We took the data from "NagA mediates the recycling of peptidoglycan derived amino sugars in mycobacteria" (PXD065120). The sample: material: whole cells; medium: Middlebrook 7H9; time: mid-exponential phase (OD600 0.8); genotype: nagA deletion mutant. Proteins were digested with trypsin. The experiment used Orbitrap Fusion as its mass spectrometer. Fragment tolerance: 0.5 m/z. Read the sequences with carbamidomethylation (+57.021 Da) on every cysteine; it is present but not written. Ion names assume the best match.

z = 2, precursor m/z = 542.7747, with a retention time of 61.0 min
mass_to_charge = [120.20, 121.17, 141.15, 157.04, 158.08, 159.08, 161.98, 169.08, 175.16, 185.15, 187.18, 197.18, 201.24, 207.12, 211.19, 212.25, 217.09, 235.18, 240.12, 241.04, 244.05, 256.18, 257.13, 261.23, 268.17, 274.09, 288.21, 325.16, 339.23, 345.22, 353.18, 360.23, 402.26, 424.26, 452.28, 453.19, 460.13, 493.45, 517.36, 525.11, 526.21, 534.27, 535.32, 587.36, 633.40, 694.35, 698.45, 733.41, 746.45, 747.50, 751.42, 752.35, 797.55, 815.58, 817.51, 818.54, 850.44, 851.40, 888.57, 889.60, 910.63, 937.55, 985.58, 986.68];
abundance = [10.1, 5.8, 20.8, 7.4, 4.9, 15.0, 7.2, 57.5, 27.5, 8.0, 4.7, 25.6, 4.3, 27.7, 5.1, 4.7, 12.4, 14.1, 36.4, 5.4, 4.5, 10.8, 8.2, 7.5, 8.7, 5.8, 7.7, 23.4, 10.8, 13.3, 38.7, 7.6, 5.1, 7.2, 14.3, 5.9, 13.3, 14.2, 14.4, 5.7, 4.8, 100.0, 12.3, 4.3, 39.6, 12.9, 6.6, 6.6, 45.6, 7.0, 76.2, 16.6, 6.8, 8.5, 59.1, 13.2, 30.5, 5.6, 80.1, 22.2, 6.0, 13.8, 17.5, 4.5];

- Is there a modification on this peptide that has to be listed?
  None.

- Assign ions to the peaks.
  175.16 is y1, 274.09 is y2, 345.22 is y3, 694.35 is y6, 751.42 is y7, 850.44 is y8, 937.55 is y9, 235.18 is b2, 256.18 is y2-H2O, 733.41 is y7-H2O, 217.09 is b2-H2O, 207.12 is a2, 752.35 is y7 13C, 851.40 is y8 13C

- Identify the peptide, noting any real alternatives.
  FSVGSFDAVR
Confidence: very high, 99%
Lower-ranked matches: none in contention